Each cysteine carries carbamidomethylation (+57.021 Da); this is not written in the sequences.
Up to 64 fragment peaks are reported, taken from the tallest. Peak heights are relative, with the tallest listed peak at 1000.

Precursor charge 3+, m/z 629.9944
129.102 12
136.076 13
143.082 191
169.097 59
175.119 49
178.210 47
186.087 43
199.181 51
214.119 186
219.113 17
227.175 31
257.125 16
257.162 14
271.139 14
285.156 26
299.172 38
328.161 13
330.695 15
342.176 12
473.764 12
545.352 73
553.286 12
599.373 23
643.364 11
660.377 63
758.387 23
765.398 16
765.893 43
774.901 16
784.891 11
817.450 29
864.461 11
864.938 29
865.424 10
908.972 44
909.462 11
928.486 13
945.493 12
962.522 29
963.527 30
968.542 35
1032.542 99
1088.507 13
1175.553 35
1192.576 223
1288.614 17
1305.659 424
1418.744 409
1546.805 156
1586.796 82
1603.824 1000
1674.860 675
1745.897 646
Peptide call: AAAAGQLLSCGIDDTLRR (very high)
Elemental formula: C77H134N26O27S; Mass error: -1.0 ppm; Matched intensity: 89%; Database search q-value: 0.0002; Species: Trichoplusia ni; Neutral mass: 1886.961 Da; Order not fixed by the main ion series: S9-D13, T15-R17
Fragment assignments: 143.082 = b2+, 175.119 = y1+, 186.087 = internal-GQ, 199.181 = internal-LL-CO, 214.119 = b3+, 227.175 = internal-LL, 257.125 = internal-AGQ, 257.162 = a4+, 271.139 = internal-AAAG, 285.156 = b4+, 299.172 = internal-GQL, 328.161 = internal-AAGQ, 330.695 = y5++, 342.176 = b5+, 545.352 = y4+, 660.377 = y5+, 758.387 = y6-NH3+, 765.398 = y13-NH3++, 864.938 = y16-NH3++, 908.972 = y17++, 928.486 = y8-NH3+, 1088.507 = y9-NH3+, 1175.553 = y10-NH3+, 1192.576 = y10+, 1305.659 = y11+, 1418.744 = y12+, 1546.805 = y13+, 1586.796 = y14-NH3+, 1603.824 = y14+, 1674.860 = y15+, 1745.897 = y16+

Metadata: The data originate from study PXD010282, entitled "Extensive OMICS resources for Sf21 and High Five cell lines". Organisms in this study: Spodoptera frugiperda and Trichoplusia ni. Proteins were subjected to digestion with trypsin. Processing: isotope clusters collapsed and converted to charge 1; other peaks left as measured.